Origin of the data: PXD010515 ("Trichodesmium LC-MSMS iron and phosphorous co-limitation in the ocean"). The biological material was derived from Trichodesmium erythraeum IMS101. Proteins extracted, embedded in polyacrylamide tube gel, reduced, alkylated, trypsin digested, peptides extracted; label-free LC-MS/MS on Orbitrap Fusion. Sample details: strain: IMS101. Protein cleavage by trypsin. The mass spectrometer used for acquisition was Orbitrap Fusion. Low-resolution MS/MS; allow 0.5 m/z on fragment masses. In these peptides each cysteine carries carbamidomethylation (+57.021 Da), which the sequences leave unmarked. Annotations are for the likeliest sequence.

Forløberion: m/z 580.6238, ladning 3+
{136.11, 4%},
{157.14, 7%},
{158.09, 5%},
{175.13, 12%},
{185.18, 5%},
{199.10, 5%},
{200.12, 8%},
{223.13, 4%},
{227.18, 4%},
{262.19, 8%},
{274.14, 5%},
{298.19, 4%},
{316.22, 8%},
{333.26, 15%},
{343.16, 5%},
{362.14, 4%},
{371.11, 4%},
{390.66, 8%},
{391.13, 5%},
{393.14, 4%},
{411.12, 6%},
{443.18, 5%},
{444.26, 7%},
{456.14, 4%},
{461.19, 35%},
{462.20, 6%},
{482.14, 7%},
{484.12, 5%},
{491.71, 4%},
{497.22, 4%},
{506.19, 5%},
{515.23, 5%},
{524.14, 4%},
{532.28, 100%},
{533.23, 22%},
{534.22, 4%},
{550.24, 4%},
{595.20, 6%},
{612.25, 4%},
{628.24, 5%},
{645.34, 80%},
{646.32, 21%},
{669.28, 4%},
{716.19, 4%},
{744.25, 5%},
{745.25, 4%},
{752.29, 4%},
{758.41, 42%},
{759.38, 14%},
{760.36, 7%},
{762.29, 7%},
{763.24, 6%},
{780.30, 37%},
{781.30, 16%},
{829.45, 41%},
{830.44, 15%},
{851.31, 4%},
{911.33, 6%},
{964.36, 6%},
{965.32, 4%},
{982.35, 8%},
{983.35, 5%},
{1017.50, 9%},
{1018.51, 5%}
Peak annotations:
175.13 → y1
262.19 → y2
333.26 → y3
461.19 → y4
532.28 → y5
645.34 → y6
758.41 → y7
829.45 → y8
1017.50 → y10
274.14 → b2
524.14 → b4
595.20 → b5
780.30 → b7
390.66 → b7++
911.33 → b8
456.14 → b8++
982.35 → b9
491.71 → b9++
443.18 → y4-H2O
515.23 → y5-NH3
343.16 → b3-H2O
506.19 → b4-H2O
762.29 → b7-H2O
964.36 → b9-H2O
136.11 → immonium Y
462.20 → y4 M+1
533.23 → y5 M+1
646.32 → y6 M+1
759.38 → y7 M+1
781.30 → b7 M+1
830.44 → y8 M+1
983.35 → b9 M+1
1018.51 → y10 M+1
Candidate peptides:
- ICSYAQGMALLAQASR, high, 99%
Modified residues: only the fixed ones | Formula: C73H122N22O23S2 | Monoisotopic mass: 1738.8495 Da | Precursor error: +0.1 ppm | Explained intensity: 79% | Bonds covered: 13 of 15 | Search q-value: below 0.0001 | Organism: Trichodesmium erythraeum | Observed mass: 1738.850 Da